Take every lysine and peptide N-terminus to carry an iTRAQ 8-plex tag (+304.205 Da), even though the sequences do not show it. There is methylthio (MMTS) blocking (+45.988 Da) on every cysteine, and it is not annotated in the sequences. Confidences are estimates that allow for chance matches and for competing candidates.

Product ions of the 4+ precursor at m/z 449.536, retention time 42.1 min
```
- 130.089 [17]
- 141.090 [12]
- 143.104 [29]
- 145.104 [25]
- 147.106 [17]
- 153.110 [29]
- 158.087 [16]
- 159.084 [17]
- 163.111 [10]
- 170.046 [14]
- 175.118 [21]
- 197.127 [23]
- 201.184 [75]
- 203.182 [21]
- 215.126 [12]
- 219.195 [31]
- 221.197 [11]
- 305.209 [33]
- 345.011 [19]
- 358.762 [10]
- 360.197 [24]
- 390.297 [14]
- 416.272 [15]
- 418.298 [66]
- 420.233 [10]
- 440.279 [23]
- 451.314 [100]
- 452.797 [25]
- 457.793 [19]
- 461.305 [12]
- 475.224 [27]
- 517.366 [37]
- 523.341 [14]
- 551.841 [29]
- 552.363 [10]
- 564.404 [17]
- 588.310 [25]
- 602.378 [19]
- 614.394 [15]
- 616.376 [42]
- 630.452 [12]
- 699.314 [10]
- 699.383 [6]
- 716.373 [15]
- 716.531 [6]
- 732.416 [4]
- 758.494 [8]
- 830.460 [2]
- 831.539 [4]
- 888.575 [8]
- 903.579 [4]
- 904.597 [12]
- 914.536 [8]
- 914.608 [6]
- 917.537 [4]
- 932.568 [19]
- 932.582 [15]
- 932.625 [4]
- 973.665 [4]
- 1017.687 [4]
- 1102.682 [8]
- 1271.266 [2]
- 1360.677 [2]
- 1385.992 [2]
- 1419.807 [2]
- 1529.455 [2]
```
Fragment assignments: y1 +K (451.314) | y2 +L (564.404) | b1 +R (461.305) | b5 (831.539) | b5²⁺ (416.272) | b6 +T (932.582) | b7²⁺ +L (523.341) | b8 +G (1102.682) | b8²⁺ (551.841) | b9²⁺ +E (616.376) | y9-H2O²⁺ (602.378) | b3-NH3 (614.394) | b6-H2O²⁺ (457.793)
Sequence: RLGLSTLGELK (very high)
PTMs: only the fixed ones
Calculated mass: 1794.1188 Da
Protein match: Tumor protein D54 (TPD52L2, O43399)
Species: Homo sapiens
Precursor neutral mass: 1794.115 Da
Order not shown by the fragments: L2-S5

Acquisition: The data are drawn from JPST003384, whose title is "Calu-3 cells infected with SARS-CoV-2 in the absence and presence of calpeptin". The origin of the sample is Homo sapiens. The sample: strain: Calu-3; material: cells. The enzyme used for digestion was trypsin. The experiment used TripleTOF 5600 as its mass spectrometer.